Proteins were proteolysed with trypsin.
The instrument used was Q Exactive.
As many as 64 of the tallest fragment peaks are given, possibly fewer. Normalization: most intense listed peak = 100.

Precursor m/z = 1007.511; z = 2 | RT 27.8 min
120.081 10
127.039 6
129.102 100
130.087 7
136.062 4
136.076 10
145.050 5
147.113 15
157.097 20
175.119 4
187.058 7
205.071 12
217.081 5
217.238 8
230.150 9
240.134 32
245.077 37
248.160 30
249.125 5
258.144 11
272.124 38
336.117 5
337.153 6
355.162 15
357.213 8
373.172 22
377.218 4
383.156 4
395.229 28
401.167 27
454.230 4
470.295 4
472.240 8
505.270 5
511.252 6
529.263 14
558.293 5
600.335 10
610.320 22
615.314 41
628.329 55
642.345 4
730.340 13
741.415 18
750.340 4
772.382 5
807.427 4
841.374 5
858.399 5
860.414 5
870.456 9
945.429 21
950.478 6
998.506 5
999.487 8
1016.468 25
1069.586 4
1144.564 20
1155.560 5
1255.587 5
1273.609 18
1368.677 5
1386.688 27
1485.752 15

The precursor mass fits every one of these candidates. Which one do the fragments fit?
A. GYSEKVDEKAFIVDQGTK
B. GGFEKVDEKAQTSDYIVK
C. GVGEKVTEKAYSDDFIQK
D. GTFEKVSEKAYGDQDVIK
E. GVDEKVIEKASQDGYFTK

Result: E, GVDEKVIEKASQDGYFTK. b and y ion matches: 2 for A, 2 for B, 3 for C, 1 for D and 22 for E.

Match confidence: high, 99%
Assignments: 120.081 -> imm F, 129.102 -> a2, 130.087 -> y1-NH3, 136.076 -> imm Y, 147.113 -> y1, 157.097 -> b2, 217.081 -> int(DE-CO), 230.150 -> y2-H2O, 240.134 -> int(EK-H2O), 245.077 -> int(DE), 248.160 -> y2, 249.125 -> int(FT), 258.144 -> int(EK), 272.124 -> b3, 336.117 -> int(DGY), 357.213 -> int(EKV), 373.172 -> a4, 377.218 -> y3-H2O, 383.156 -> b4-H2O, 395.229 -> y3, 401.167 -> b4, 470.295 -> int(EKVI), 472.240 -> int(VDEK), 511.252 -> b5-H2O, 529.263 -> b5, 558.293 -> y4, 600.335 -> a6, 610.320 -> b6-H2O, 615.314 -> y5, 628.329 -> b6, 730.340 -> y6, 741.415 -> b7, 807.427 -> y14^2, 841.374 -> y7-NH3, 858.399 -> y7, 870.456 -> b8, 945.429 -> y8, 998.506 -> prec-H2O^2, 1016.468 -> y9, 1069.586 -> b10, 1144.564 -> y10, 1255.587 -> y11-H2O, 1273.609 -> y11, 1368.677 -> y12-H2O, 1386.688 -> y12, 1485.752 -> y13